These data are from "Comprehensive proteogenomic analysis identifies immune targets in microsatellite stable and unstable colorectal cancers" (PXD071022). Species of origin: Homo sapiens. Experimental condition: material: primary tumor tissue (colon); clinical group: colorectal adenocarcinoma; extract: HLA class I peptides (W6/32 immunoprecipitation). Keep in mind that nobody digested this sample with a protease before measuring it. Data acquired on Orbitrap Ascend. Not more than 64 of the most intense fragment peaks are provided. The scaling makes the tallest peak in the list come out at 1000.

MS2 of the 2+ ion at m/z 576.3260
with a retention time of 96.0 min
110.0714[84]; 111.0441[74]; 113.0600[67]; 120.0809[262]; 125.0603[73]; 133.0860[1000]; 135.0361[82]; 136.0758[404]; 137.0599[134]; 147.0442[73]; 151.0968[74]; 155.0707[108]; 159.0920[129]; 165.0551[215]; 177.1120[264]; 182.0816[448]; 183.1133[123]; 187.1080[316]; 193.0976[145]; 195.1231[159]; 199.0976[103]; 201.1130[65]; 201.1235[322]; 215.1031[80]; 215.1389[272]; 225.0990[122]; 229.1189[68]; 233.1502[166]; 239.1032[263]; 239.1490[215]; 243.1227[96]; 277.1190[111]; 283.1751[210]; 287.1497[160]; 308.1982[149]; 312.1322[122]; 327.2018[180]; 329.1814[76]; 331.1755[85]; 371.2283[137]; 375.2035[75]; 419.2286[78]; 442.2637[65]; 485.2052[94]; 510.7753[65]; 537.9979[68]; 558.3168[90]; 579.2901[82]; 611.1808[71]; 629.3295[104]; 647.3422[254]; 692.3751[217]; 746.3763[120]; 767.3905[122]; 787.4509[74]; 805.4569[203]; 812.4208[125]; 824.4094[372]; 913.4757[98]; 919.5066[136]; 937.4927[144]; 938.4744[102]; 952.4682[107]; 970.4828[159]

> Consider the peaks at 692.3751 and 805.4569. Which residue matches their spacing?
The peaks are 113.0818 apart, matching leucine or isoleucine (L/I) with residue mass 113.0841.

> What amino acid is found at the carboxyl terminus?
L/I, that is, leucine or isoleucine.

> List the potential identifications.
SHSPVALLNTL, 99%

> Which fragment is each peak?
233.1502 -> y2 +TL, 225.0990 -> b2 +SH, 312.1322 -> b3 +S, 579.2901 -> b6 +PVA, 692.3751 -> b7 +L, 805.4569 -> b8 +L, 919.5066 -> b9 +N, 510.7753 -> b10^2 +T, 215.1389 -> y2-H2O, 329.1814 -> y3-H2O, 442.2637 -> y4-H2O, 787.4509 -> b8-H2O, 110.0714 -> imm(H)

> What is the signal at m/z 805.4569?
Ion: b8. m/z: 805.4569. Corresponds to the first 8 residues (SHSPVALL), charge 1+.